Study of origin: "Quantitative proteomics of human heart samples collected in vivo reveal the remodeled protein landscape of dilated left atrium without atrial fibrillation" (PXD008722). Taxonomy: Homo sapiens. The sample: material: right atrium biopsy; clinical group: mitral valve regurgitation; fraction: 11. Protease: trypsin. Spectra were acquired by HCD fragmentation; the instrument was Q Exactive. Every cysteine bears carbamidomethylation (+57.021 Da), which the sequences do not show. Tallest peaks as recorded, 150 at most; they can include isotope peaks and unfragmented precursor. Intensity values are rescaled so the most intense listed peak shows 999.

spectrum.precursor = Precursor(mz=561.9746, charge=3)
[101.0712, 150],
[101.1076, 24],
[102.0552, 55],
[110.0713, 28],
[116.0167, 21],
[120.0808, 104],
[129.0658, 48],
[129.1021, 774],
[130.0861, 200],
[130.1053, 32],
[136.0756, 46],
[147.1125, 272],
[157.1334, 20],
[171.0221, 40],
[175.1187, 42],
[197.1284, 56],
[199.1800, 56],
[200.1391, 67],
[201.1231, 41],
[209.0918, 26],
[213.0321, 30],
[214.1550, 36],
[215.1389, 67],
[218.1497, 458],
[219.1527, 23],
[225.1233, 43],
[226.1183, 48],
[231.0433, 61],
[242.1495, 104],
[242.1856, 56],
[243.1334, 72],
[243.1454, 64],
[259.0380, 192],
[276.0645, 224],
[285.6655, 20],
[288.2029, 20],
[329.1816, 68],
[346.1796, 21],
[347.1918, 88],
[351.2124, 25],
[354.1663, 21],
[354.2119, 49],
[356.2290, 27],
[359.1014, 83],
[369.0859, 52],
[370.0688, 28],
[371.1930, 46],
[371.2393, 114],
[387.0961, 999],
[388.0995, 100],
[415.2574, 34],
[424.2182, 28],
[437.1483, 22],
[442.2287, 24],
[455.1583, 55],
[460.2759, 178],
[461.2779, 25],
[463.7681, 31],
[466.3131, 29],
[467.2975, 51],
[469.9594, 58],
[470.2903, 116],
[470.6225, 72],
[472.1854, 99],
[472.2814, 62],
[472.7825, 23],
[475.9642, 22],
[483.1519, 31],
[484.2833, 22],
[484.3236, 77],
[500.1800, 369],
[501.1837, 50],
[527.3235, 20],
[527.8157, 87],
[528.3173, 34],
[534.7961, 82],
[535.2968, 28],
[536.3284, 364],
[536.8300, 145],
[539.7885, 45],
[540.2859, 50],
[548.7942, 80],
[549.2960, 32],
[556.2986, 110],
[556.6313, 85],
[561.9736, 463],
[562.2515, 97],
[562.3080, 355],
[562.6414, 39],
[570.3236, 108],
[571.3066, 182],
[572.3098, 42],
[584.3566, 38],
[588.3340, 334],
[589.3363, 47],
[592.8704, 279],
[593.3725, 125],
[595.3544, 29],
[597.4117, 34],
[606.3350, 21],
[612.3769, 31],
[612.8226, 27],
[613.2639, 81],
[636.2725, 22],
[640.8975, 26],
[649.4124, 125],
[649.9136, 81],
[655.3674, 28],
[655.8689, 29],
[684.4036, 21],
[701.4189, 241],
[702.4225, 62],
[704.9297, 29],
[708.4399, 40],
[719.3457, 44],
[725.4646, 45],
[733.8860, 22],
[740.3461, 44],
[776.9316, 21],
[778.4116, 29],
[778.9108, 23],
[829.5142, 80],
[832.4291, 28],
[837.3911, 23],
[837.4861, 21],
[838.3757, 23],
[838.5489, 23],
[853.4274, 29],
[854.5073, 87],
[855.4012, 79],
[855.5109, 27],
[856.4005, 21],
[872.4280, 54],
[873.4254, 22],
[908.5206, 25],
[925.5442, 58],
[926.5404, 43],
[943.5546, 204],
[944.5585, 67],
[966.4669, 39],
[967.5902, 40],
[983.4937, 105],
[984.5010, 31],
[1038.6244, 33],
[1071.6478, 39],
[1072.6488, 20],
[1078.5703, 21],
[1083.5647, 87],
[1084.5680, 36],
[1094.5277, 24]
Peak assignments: 147.1125 = y1+ +K | 218.1497 = y2+ +A | 347.1918 = y3+ +E | 460.2759 = y4+ +L | 588.3340 = y5+ +Q | 701.4189 = y6+ +I | 351.2124 = y6++ | 829.5142 = y7+ +K | 415.2574 = y7++ | 943.5546 = y8+ +N | 472.2814 = y8++ | 1071.6478 = y9+ +K | 536.3284 = y9++ | 592.8704 = y10++ +I | 649.4124 = y11++ +L | 704.9297 = y12++ +Q[Ammonia-loss] | 470.2903 = y12+++ | 276.0645 = b2+ +CD | 387.0961 = b3+ +Q[Ammonia-loss] | 500.1800 = b4+ +L | 613.2639 = b5+ +I | 855.4012 = b7+ +KN | 983.4937 = b8+ +K | 548.7942 = b9++ +I | 612.8226 = b10++ +Q | 733.8860 = b12++ +LE | 129.1021 = y1-H2O+ | 130.0861 = y1-NH3+ | 200.1391 = y2-H2O+ | 201.1231 = y2-NH3+ | 329.1816 = y3-H2O+ | 570.3236 = y5-H2O+ | 571.3066 = y5-NH3+ | 285.6655 = y5-H2O++ | 925.5442 = y8-H2O+ | 463.7681 = y8-NH3++ | 527.3235 = y9-H2O++ | 527.8157 = y9-NH3++ | 584.3566 = y10-NH3++ | 640.8975 = y11-NH3++ | 369.0859 = b3-H2O+ | 370.0688 = b3-NH3+ | 483.1519 = b4-NH3+ | 837.3911 = b7-H2O+ | 838.3757 = b7-NH3+ | 966.4669 = b8-NH3+ | 1078.5703 = b9-H2O+ | 539.7885 = b9-H2O++ | 540.2859 = b9-NH3++ | 359.1014 = a3+ | 472.1854 = a4+ | 556.2986 = precursor-NH3+++ | 561.9736 = precursor+++ | 197.1284 = int Q[Ammonia-loss]L-CO | 214.1550 = int IQ-CO | 215.1389 = int LE-CO | 225.1233 = int Q[Ammonia-loss]L | 242.1495 = int IQ | 242.1856 = int IK | 243.1334 = int LE | 243.1454 = int KN | 356.2290 = int IKN | 371.1930 = int QLE | 371.2393 = int KNK | 442.2287 = int QLEA | 484.2833 = int NKIQ | 484.3236 = int IKNK | 101.0712 = Q immonium | 101.1076 = K immonium | 102.0552 = E immonium | 130.1053 = y1-H2O+ M+1 | 219.1527 = y2+ M+1 | 388.0995 = b3+ M+1 | 461.2779 = y4+ M+1 | 470.6225 = y12+++ M+1 | 472.7825 = y8++ M+1 | 501.1837 = b4+ M+1 | 528.3173 = y9-NH3++ M+1 | 536.8300 = y9++ M+1 | 549.2960 = b9++ M+1 | 556.6313 = precursor-NH3+++ M+1 | 562.3080 = precursor+++ M+1 | 562.6414 = precursor+++ M+2 | 572.3098 = y5-NH3+ M+1 | 589.3363 = y5+ M+1 | 593.3725 = y10++ M+1 | 649.9136 = y11++ M+1 | 702.4225 = y6+ M+1 | 856.4005 = b7+ M+1 | 926.5404 = y8-H2O+ M+1 | 944.5585 = y8+ M+1 | 984.5010 = b8+ M+1 | 1072.6488 = y9+ M+1
Candidates, best first:
1) CDQ[Ammonia-loss]LIKNKIQLEAK - 75%